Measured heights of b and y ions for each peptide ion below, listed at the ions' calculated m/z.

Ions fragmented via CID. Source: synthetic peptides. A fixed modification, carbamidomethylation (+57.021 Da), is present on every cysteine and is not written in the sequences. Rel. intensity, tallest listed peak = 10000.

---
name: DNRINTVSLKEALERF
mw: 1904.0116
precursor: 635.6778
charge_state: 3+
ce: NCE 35
m_z: [322.187, 357.680, 386.178, 446.748, 450.730, 451.230, 499.262, 503.290, 546.806, 564.314, 571.320, 596.340, 613.305, 671.360, 703.886, 714.353, 760.428, 764.394, 792.423, 813.421, 870.474, 892.489, 900.453, 1005.573, 1013.537, 1092.605, 1141.632]
RelativeIntensity: [1087, 435, 217, 1087, 435, 1304, 435, 435, 1304, 2174, 652, 217, 870, 652, 435, 1304, 652, 10000, 217, 2174, 652, 2826, 1957, 435, 3915, 1304, 217]
ann: ["y2", "b6^2", "b3", "y7^2", "b8^2", "y3", "b4", "y8^2", "y9^2", "y4", "b10^2", "y10^2", "b5", "b12^2", "y12^2", "b6", "y13^2", "y6", "b14^2", "b7", "b15^2", "y7", "b8", "y8", "b9", "y9", "b10"]

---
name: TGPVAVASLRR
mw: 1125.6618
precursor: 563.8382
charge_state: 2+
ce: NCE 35
m_z: [175.119, 256.129, 331.220, 351.224, 355.198, 386.743, 426.235, 436.277, 444.304, 476.782, 484.804, 513.314, 525.303, 531.336, 596.340, 602.373, 683.372, 701.442, 772.479, 796.456, 871.547, 952.557]
RelativeIntensity: [4099, 1311, 492, 656, 1311, 1311, 2952, 492, 656, 820, 8687, 4426, 1968, 2788, 328, 4426, 984, 3770, 2952, 164, 492, 10000]
ann: ["y1", "b3", "y2", "y6^2", "b4", "y7^2", "b5", "y8^2", "y3", "b10^2", "y9^2", "y10^2", "b6", "y4", "b7", "y5", "b8", "y6", "y7", "b9", "y8", "b10"]

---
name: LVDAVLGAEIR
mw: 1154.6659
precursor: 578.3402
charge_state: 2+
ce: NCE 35
m_z: [175.119, 213.160, 288.203, 328.187, 399.224, 417.246, 472.264, 488.283, 498.292, 545.304, 611.376, 658.388, 668.398, 739.435, 757.457, 828.494, 868.477, 943.521, 981.562]
RelativeIntensity: [100, 600, 800, 600, 2100, 1400, 100, 1899, 4199, 10000, 6699, 7100, 1300, 1100, 1700, 700, 800, 4399, 700]
ann: ["y1", "b2", "y2", "b3", "b4", "y3", "y9^2", "y4", "b5", "y5", "b6", "y6", "b7", "b8", "y7", "y8", "b9", "y9", "b10"]